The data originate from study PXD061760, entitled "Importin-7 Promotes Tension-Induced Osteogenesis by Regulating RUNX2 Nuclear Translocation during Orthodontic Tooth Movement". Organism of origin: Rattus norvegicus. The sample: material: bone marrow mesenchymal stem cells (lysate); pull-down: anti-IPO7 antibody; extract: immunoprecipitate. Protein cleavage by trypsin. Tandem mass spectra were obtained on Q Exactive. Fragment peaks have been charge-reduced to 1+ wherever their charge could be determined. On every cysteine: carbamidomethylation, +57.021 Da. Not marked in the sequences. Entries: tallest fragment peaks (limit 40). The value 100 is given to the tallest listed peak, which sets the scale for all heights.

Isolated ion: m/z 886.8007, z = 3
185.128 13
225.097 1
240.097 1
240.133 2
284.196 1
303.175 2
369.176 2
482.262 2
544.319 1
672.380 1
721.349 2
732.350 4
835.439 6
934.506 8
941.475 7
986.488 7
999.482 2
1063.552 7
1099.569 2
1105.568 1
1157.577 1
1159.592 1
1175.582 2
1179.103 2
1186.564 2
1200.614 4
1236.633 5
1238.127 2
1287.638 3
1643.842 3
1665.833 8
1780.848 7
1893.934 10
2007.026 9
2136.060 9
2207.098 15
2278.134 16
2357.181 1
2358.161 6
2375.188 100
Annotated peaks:
y2 +QR	303.18
y4 +QL	544.32
y5 +Q	672.38
y6 +Y	835.44
y7 +V	934.51
y8 +E	1063.55
y9 +H	1200.61
y10 +S	1287.64
y14	1643.84
y15 +D[+21.9819]	1780.85
y16 +L	1893.93
y17 +L	2007.03
y18 +E	2136.06
y19 +A	2207.10
y20 +A	2278.13
y21 +P	2375.19
b2 +AL	185.13
b3 +V	284.20
b12	1159.59
y21-18	2357.18
y21-17	2358.16
int. SH	225.10
int. PAA	240.13
int. PAAE	369.18
int. PAAEL	482.26
Matches:
1. ALVPAAELLDSGVISHEVYQQLQR with a sodium ion in place of a proton (+21.982 Da); the site is not settled	90%